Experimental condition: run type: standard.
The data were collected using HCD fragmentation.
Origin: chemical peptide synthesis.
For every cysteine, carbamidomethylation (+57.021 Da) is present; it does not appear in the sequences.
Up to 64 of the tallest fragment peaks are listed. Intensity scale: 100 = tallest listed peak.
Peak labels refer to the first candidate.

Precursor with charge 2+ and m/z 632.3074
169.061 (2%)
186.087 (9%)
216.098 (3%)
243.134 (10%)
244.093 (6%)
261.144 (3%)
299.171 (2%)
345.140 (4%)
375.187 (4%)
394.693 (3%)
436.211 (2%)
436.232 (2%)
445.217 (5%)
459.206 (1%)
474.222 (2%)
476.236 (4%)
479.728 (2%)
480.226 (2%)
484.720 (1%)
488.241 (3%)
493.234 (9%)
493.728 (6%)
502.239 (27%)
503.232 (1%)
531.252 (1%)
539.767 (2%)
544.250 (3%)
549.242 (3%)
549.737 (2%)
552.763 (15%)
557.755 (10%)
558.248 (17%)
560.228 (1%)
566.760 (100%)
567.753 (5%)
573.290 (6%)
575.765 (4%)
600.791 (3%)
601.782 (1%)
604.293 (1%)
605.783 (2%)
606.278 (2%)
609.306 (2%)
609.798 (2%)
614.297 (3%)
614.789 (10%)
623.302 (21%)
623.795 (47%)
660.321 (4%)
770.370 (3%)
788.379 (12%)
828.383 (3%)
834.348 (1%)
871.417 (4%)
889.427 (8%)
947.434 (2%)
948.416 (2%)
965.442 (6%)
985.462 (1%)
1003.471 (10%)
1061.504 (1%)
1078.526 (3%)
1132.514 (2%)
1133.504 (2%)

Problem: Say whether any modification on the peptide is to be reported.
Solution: Negative.

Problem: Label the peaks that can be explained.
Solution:
169.061 → b2-NH3
186.087 → b2
216.098 → internal-SQ
243.134 → y2-H2O
244.093 → internal-NE
261.144 → y2
299.171 → b3
345.140 → internal-TNE
375.187 → y3
394.693 → b7++
436.211 → b8-H2O++
436.232 → b4
445.217 → b8++
459.206 → y4-NH3
474.222 → y8-H2O++
476.236 → y4
493.234 → b9-H2O++
493.728 → b9-NH3++
502.239 → b9++
531.252 → y9-NH3++
539.767 → y9++
557.755 → b10-H2O++
558.248 → b10-NH3++
566.760 → b10++
573.290 → b5
604.293 → y5
623.302 → precursor-H2O++
623.795 → precursor-NH3++
660.321 → b6
770.370 → b7-H2O
788.379 → b7
828.383 → y7
871.417 → b8-H2O
889.427 → b8
947.434 → y8-H2O
948.416 → y8-NH3
965.442 → y8
985.462 → b9-H2O
1003.471 → b9
1061.504 → y9-NH3
1078.526 → y9
1132.514 → b10

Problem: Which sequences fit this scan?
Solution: GQIHHSQTNEL
Match confidence: almost certain